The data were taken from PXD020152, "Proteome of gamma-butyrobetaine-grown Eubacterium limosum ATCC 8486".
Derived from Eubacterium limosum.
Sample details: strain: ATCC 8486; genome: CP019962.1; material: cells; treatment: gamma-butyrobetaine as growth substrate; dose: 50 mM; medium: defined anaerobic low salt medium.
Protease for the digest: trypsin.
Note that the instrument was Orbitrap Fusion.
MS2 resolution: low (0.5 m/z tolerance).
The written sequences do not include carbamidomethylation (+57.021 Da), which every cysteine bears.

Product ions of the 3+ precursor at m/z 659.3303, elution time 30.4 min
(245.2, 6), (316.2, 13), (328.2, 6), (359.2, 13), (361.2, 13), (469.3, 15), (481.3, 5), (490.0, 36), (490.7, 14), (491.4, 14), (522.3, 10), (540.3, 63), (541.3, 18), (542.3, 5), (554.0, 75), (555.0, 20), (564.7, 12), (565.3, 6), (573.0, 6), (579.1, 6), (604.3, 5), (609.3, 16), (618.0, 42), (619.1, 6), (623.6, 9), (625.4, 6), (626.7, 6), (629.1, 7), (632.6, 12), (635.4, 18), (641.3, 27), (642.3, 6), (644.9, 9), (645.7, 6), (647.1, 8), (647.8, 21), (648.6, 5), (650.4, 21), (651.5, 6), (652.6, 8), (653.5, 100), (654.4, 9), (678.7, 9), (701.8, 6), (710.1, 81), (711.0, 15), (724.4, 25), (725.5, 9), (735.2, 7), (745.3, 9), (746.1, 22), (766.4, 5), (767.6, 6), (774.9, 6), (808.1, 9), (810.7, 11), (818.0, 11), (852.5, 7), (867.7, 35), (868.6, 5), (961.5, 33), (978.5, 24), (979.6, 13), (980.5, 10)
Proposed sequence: EIDEALAQKPDYLEWR [confident]
Modifications: none
Monoisotopic mass: 1974.9687 Da
Precursor error: +0.2 ppm
Intensity explained: 45%
Bonds covered: 8 of 15
Fragment annotation: 361.2 (y2), 766.4 (y5), 978.5 (y7), 554.0 (y8++), 618.0 (y9++), 710.1 (y11++), 745.3 (y12++), 867.7 (y14++), 961.5 (y7-NH3), 469.3 (b4-H2O), 724.4 (b7-H2O), 852.5 (b8-H2O), 490.0 (y7++ or y3), 540.3 (b5-H2O or y13+++), 725.5 (b7-H2O iso1), 979.6 (y7 iso1)